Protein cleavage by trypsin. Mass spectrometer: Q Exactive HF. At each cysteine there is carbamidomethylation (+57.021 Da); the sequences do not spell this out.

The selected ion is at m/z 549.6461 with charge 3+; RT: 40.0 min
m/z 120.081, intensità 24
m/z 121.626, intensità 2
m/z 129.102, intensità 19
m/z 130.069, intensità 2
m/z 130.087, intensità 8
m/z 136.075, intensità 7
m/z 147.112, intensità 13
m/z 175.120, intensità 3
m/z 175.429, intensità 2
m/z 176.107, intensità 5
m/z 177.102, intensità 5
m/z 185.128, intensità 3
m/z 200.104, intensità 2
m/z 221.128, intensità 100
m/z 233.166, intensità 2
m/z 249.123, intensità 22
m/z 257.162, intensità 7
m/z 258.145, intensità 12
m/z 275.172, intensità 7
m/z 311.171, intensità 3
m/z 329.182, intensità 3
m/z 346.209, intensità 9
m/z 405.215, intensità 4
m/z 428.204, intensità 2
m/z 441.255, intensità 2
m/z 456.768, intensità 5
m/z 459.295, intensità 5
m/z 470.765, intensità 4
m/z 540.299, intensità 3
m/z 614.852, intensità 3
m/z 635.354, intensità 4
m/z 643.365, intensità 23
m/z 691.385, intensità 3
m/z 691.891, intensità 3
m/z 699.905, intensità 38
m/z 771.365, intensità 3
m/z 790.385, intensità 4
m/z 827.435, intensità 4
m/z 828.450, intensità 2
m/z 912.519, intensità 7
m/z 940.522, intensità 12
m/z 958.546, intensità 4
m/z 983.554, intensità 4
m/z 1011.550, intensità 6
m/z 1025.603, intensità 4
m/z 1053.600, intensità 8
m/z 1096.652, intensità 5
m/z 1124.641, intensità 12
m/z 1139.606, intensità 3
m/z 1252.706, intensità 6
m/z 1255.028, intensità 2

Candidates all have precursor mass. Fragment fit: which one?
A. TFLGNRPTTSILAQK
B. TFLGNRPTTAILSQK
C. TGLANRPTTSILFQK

The answer is A. Count the b and y ions that match: 9 for A, 7 for B and 2 for C.

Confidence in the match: very high
Explained peaks: a2 (221.128), y13 2+ (699.905), immonium F (120.081), y12 2+ (643.365), b2 (249.123), y1-H2O (129.102), y1 (147.112), y2-NH3 (258.145), y3 (346.209), y1-NH3 (130.087), y2-H2O (257.162), y2 (275.172), y10-H2O (1096.652), y4 (459.295), y9 (958.546), y13-NH3 2+ isotope (691.891), y11 2+ (614.852), y13-NH3 2+ (691.385), int(LA) (185.128), y3-NH3 (329.182), int(LGNR) (441.255), int(AQ) (200.104)